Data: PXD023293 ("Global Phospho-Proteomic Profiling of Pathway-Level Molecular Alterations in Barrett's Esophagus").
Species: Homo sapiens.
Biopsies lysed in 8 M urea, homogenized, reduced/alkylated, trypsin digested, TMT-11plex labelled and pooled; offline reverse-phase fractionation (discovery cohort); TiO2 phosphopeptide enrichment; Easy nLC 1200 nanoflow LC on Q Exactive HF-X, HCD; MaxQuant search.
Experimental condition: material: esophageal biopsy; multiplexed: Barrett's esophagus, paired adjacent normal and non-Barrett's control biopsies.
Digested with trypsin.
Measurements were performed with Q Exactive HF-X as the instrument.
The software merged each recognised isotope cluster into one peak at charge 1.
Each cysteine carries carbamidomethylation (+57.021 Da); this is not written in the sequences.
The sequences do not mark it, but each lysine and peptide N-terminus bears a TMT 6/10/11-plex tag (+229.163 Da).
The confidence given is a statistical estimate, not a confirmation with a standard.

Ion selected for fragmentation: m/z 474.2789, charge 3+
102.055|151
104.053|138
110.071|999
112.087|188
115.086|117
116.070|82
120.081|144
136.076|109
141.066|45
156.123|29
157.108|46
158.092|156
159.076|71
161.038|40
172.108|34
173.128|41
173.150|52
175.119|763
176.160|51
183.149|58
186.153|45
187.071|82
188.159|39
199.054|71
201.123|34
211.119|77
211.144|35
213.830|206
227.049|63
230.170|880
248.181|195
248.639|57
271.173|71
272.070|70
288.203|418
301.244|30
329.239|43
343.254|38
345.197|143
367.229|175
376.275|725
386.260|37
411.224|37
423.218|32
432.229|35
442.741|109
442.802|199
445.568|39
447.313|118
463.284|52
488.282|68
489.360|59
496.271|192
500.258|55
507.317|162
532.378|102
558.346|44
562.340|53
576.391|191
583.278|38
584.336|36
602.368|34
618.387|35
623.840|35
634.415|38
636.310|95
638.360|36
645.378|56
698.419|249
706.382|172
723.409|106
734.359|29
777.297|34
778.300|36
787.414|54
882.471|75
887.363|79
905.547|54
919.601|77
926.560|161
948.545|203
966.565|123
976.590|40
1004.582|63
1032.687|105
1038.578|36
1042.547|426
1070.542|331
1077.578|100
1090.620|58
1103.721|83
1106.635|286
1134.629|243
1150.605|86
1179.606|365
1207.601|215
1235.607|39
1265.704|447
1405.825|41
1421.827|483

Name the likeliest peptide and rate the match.
HEARPLAELR (99%)

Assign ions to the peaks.
m/z 110.071: immonium H
m/z 230.170: tag ion
m/z 175.119: y1
m/z 288.203: y2
m/z 698.419: y6
m/z 496.271: b2
m/z 112.087: immonium R-17
m/z 367.229: b1
m/z 706.382: b4-17
m/z 158.092: y1-17
m/z 102.055: immonium E
m/z 723.409: b4
m/z 271.173: y2-17
m/z 488.282: y4
m/z 1004.582: b7
m/z 248.639: b2(2+)
m/z 463.284: y8(2+)
m/z 157.108: y1-18
m/z 976.590: a7
m/z 411.224: int PLAE
m/z 584.336: y5-17

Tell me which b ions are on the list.
b1, b2, b4 and b7.

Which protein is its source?
Protein PML (PML, P29590), residues 161 to 170.